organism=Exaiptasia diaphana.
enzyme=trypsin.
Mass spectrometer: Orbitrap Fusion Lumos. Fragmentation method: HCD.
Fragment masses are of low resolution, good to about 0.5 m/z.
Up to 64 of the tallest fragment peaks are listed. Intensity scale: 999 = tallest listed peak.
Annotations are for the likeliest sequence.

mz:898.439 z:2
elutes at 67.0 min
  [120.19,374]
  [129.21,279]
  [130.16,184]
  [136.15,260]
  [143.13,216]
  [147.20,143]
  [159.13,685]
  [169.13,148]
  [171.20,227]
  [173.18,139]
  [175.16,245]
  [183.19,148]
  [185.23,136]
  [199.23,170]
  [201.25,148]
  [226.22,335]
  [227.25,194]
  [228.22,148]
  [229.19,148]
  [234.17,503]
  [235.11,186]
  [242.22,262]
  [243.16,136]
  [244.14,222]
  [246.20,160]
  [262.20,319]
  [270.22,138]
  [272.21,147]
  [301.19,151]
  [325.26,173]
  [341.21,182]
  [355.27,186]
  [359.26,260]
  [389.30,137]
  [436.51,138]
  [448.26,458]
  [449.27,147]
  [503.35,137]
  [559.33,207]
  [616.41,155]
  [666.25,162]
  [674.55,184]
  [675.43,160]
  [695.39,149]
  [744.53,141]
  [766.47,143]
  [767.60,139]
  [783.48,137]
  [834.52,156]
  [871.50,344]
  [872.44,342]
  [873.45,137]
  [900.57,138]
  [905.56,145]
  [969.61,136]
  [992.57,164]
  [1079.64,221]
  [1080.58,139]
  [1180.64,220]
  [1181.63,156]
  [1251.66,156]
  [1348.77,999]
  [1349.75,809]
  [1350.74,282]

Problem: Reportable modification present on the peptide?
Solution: No modifications to list.

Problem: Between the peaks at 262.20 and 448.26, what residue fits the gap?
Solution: Taking the difference yields 186.06, in agreement with tryptophan (W), residue mass 186.08.

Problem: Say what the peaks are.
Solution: 175.16 is y1 +R, 246.20 is y2 +A, 359.26 is y3 +L, 834.52 is y7, 905.56 is y8 +A, 992.57 is y9 +S, 1079.64 is y10 +S, 1180.64 is y11 +T, 1251.66 is y12 +A, 1348.77 is y13 +P, 262.20 is b2 +NF, 448.26 is b3 +W, 616.41 is b5 +PA, 229.19 is y2-17, 341.21 is y3-18, 244.14 is b2-18, 234.17 is a2, 120.19 is F immonium, 159.13 is W immonium, 449.27 is b3 isotope, 1080.58 is y10 isotope, 1181.63 is y11 isotope, 1349.75 is y13 isotope

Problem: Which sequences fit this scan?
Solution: {"NFWPATSSANVFDLAR": 0.99}

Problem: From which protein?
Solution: Uncharacterized protein (A0A913X1R2), residues 153 to 168.

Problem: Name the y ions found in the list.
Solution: y1, y2, y3, y7, y8, y9, y10, y11, y12 and y13.